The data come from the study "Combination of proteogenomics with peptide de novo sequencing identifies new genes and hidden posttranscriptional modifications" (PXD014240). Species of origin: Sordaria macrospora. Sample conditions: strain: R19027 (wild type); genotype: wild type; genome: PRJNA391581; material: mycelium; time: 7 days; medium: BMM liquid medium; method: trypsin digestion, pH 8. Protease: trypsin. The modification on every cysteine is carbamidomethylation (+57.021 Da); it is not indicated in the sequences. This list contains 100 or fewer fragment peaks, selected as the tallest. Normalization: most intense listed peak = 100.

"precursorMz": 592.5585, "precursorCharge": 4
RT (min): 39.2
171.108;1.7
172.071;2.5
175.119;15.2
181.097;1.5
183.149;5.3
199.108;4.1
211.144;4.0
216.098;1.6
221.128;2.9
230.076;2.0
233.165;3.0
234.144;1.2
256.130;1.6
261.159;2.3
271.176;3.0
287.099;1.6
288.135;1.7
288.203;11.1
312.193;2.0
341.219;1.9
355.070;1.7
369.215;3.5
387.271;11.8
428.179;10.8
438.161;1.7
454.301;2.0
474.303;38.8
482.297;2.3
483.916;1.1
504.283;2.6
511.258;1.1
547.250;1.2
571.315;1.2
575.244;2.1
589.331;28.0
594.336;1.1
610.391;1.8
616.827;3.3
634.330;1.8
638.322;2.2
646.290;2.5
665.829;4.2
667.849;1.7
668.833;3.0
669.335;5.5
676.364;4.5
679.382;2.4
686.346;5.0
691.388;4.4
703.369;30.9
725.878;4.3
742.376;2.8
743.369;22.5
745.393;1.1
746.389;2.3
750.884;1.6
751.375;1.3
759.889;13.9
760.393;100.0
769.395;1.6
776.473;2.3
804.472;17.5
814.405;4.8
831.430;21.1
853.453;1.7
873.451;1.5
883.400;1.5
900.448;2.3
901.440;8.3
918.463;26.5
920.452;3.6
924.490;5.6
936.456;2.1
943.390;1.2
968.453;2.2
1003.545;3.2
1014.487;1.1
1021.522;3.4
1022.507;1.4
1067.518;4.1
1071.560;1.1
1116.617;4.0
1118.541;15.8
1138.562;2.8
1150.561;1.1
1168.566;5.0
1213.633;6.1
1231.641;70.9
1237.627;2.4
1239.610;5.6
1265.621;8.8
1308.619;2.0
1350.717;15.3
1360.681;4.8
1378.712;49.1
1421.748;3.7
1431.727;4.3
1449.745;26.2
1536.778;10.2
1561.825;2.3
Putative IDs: {"LPTGLKGHPSGADFASAGNDSVIR": "secure"}
Modifications: none
Chemical formula: C102H163N31O34
Precursor error: +3.0 ppm
Matched intensity: 80%
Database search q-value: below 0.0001
From protein: Uncharacterized protein (SMACR_01567, A0A8S9A1I9)
Organism: Sordaria macrospora
Labelled peaks: {"int. GN": 172.071, "y1+": 175.119, "int. PT-H2O": 181.097, "a2+": 183.149, "int. PT": 199.108, "b2+": 211.144, "int. SGA": 216.098, "int. ND": 230.076, "int. PTG": 256.130, "y2-NH3+": 271.176, "int. GND": 287.099, "y2+": 288.203, "b3+": 312.193, "a4+": 341.219, "b4+": 369.215, "y3+": 387.271, "int. PSGAD": 428.179, "a5+": 454.301, "y4+": 474.303, "b5+": 482.297, "b15+++": 483.916, "y5-H2O+": 571.315, "int. PSGADF": 575.244, "y5+": 589.331, "b6+": 610.391, "y6-NH3+": 686.346, "y6+": 703.369, "y7-H2O+": 742.376, "y7-NH3+": 743.369, "b16-H2O++": 759.889, "y7+": 760.393, "a8+": 776.473, "b8+": 804.472, "y8-NH3+": 814.405, "y8+": 831.430, "y9-H2O+": 900.448, "y9-NH3+": 901.440, "y9+": 918.463, "b12+": 1116.617, "b13-H2O+": 1213.633, "b13+": 1231.641, "a14+": 1350.717, "b14+": 1378.712, "a15+": 1421.748, "b15-H2O+": 1431.727, "b15+": 1449.745, "b16+": 1536.778}